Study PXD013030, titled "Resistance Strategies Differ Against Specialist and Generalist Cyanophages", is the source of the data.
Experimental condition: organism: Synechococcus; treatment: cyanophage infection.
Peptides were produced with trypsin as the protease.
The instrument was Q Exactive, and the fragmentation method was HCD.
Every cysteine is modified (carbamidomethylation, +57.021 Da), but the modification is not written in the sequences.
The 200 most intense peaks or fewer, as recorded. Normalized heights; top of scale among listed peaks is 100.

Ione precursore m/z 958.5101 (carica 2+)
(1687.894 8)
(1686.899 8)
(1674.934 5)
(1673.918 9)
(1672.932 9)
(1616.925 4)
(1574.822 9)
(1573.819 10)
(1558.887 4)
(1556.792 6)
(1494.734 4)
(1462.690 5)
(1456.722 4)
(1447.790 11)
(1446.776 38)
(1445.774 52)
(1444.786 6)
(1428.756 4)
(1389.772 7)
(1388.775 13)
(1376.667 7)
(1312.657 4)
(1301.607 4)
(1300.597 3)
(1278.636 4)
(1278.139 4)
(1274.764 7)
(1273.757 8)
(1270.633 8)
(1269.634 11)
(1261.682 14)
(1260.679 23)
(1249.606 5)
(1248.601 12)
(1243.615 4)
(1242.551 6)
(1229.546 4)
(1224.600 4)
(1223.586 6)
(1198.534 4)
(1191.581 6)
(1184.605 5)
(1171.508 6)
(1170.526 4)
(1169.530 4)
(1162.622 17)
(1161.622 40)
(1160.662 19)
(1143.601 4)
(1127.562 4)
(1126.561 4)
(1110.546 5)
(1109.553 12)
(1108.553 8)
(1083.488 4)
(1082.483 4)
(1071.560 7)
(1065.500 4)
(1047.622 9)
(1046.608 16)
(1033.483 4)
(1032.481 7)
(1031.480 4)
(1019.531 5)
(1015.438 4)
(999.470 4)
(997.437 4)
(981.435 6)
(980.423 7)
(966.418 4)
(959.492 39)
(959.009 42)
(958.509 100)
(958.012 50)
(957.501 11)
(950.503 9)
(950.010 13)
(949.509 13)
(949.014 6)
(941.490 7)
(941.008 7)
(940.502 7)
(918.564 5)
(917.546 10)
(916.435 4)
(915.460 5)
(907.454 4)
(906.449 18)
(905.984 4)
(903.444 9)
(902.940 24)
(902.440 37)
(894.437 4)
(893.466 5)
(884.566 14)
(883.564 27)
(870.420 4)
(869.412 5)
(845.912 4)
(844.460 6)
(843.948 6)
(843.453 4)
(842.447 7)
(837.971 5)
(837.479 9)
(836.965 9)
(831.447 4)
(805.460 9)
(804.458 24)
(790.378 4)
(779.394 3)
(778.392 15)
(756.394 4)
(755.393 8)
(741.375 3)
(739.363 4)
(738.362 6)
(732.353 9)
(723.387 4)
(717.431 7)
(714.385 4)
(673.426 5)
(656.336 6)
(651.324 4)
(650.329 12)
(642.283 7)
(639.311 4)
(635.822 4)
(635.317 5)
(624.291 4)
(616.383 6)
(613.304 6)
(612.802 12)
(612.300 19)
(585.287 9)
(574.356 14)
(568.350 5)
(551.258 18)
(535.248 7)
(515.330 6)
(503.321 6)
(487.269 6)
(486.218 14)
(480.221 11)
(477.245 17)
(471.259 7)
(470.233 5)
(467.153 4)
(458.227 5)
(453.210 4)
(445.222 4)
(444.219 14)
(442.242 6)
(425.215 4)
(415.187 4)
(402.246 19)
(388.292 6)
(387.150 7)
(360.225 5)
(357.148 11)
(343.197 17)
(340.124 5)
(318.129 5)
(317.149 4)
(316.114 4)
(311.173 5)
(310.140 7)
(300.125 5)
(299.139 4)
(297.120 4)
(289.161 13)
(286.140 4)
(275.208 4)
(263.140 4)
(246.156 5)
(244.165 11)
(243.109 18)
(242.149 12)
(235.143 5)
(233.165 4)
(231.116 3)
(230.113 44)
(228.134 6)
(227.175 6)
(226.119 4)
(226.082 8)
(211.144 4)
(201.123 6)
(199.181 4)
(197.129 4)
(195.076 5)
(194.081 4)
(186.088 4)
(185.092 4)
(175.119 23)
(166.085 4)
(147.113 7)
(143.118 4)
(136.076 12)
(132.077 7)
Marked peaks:
175.119 → y1
289.161 → y2
402.246 → y3
515.330 → y4
616.383 → y5
717.431 → y6
804.458 → y7
917.546 → y8
1161.622 → y10
1260.679 → y11
1445.774 → y13
723.387 → y13(2+)
1573.819 → y14
1686.899 → y15
843.948 → y15(2+)
230.113 → b2
343.197 → b3
471.259 → b4
656.336 → b6
999.470 → b9
1143.601 → y10-18
714.385 → y13-18(2+)
1556.792 → y14-17
639.311 → b6-17
949.509 → precursor-18(2+)
958.509 → precursor(2+)
231.116 → b2+i
805.460 → y7+i
950.010 → precursor-18(2+)+i
959.009 → precursor(2+)+i
1162.622 → y10+i
1261.682 → y11+i
1446.776 → y13+i
1447.790 → y13+2i
1574.822 → y14+i
1687.894 → y15+i
First choice: TQLQGQVDQ[Deamidated]LSTTIINR (prob. 98%)
Mods: deamidation on Q9
Monoisotopic mass: 1915.0011 Da
Bonds covered: 13 of 16
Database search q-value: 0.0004
Neutral mass: 1915.006 Da
Order not fixed by the main ion series: T1-Q2, G5-Q6, D8-Q9